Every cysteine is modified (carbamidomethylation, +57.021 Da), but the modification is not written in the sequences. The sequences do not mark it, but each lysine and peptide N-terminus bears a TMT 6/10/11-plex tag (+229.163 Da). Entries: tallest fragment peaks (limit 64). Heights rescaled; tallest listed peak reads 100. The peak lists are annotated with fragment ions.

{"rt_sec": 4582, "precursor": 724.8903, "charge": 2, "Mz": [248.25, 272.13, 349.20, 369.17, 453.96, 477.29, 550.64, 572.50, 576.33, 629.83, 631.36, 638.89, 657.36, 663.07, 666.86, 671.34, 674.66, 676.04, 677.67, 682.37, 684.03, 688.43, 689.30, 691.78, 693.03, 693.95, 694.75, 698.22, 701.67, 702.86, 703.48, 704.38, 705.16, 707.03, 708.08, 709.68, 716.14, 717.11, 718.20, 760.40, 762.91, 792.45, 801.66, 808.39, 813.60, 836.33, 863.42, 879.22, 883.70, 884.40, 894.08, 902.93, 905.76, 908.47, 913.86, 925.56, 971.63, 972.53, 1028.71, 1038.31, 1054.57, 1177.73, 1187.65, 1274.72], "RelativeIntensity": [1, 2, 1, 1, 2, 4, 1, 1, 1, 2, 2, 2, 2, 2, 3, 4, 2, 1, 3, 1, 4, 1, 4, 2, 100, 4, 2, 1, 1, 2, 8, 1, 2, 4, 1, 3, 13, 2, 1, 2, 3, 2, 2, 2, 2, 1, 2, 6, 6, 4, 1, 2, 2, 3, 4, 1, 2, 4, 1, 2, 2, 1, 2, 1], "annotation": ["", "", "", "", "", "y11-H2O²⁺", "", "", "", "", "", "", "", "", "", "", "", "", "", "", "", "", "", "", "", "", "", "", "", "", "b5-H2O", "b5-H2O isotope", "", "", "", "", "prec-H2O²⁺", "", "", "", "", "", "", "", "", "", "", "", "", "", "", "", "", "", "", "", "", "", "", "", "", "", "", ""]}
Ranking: {"TM[+15.9949]ATAAASIGGPR": "90%"}
Formula: C57[13C]4H106N17[15N]O20S
Theoretical neutral mass: 1447.7656 Da
Error: +0.3 ppm
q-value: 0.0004
Protein: Proton-transporting V-type ATPase complex assembly regulator TMEM9 (Tmem9, Q9CR23)
Species: Mus musculus

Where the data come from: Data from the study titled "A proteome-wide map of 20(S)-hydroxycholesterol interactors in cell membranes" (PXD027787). Taxon: Mus musculus. Proteolysis: trypsin. These are CID spectra. Expect fragment mass errors of up to 0.5 m/z.